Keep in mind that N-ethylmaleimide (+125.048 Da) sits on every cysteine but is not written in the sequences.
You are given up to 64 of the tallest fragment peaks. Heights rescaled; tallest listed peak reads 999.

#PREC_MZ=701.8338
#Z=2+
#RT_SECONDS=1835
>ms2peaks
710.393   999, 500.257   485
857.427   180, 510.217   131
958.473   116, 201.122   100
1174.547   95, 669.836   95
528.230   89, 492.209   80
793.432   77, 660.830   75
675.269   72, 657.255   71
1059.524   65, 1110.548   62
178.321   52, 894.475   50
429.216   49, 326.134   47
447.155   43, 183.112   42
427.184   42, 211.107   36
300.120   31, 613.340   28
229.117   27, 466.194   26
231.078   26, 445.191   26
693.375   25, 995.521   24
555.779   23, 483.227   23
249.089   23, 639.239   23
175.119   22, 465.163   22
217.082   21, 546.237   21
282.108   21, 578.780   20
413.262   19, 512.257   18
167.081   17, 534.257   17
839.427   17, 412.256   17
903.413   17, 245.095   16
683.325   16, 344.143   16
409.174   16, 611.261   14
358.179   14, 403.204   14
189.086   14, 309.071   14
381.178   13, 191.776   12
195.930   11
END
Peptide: EVDTTM(ox)PLPNNR
Confidence: firm, 99%
Elemental formula: C57H95N17O22S | Mass error: -2.0 ppm | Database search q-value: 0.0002 | Stretches of unproven order: E1-V2
What each peak is:
m/z 175.12: y1
m/z 403.20: y3
m/z 500.26: y4
m/z 613.34: y5
m/z 710.39: y6
m/z 857.43: y7
m/z 429.22: y7++
m/z 958.47: y8
m/z 1059.52: y9
m/z 1174.55: y10
m/z 229.12: b2
m/z 344.14: b3
m/z 445.19: b4
m/z 546.24: b5
m/z 903.41: b8
m/z 483.23: y4-NH3
m/z 793.43: y7-CH4SO
m/z 894.48: y8-CH4SO
m/z 995.52: y9-CH4SO
m/z 1110.55: y10-CH4SO
m/z 211.11: b2-H2O
m/z 326.13: b3-H2O
m/z 427.18: b4-H2O
m/z 528.23: b5-H2O
m/z 675.27: b6-H2O
m/z 201.12: a2
m/z 669.84: precursor-CH4SO++
m/z 189.09: internal-DT-CO
m/z 217.08: internal-DT
m/z 231.08: internal-TM(ox)-H2O
m/z 245.10: internal-M(ox)P
m/z 249.09: internal-TM(ox)
m/z 358.18: internal-M(ox)PL
m/z 465.16: internal-DTTM(ox)

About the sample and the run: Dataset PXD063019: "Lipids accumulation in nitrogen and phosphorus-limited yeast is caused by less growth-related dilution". The study's record names Yarrowia lipolytica and Rhodotorula toruloides. Conditions of this sample: strain: IFO0880; material: cells; method: label-free data-dependent acquisition, Orbitrap Fusion Lumos. Digest: trypsin. Acquired with HCD fragmentation.